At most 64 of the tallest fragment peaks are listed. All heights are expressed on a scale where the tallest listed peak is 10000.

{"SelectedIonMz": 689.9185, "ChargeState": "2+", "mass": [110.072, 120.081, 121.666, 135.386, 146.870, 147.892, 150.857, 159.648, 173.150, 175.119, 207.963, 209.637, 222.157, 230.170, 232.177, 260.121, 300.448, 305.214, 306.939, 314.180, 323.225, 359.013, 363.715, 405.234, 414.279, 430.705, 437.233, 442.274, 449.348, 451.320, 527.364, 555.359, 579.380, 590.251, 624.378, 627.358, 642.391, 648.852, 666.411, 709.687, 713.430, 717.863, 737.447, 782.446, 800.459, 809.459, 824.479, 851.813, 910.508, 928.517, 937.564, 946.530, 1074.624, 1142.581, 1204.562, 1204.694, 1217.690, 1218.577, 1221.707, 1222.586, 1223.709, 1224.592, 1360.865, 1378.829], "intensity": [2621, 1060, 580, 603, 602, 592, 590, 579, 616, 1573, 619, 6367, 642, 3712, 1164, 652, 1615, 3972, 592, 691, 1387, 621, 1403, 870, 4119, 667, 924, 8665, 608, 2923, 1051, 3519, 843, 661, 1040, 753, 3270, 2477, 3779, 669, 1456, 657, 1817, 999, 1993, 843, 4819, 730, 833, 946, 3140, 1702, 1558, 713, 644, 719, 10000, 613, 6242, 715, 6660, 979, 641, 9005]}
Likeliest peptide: [+304.2071]-HLSASQK[+304.2071]
Match probability: 99%
Modifications: a TMTpro tag on the N-terminus and a TMTpro tag on K7 | Formula: C48[13C]14H105N13[15N]4O17 | Mass error: -0.1 ppm | Matched intensity: 47% | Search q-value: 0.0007 | Protein: Cytochrome c oxidase subunit 4 isoform 1, mitochondrial (COX4I1, P13073) | Residues: 54-60 | Taxon: Homo sapiens
Matched peaks:
451.32,y1
579.38,y2
666.41,y3
737.45,y4
824.48,y5
937.56,y6
442.27,b1
555.36,b2
642.39,b3
713.43,b4
800.46,b5
928.52,b6
624.38,b3-H2O
782.45,b5-H2O
910.51,b6-H2O
414.28,a1
527.36,a2
1378.83,prec
110.07,imm H
305.21,tag ion

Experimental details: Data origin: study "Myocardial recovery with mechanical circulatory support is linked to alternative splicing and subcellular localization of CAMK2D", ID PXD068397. The sample derives from Homo sapiens. The study seeks molecular signatures of myocardial recovery (reverse remodeling) after left ventricular assist device support in heart failure. Paired pre- and post-LVAD myocardial samples from responders and non-responders, plus non-failing control hearts, were profiled by RNA-seq and TMT proteomics and phosphoproteomics, with follow-up in rodent cardiomyocytes and engineered heart tissues. The protein sample was treated with trypsin for digestion. The spectra were recorded on Q Exactive HF-X. Where isotope peaks gave a fragment's charge, it was converted to its singly charged m/z.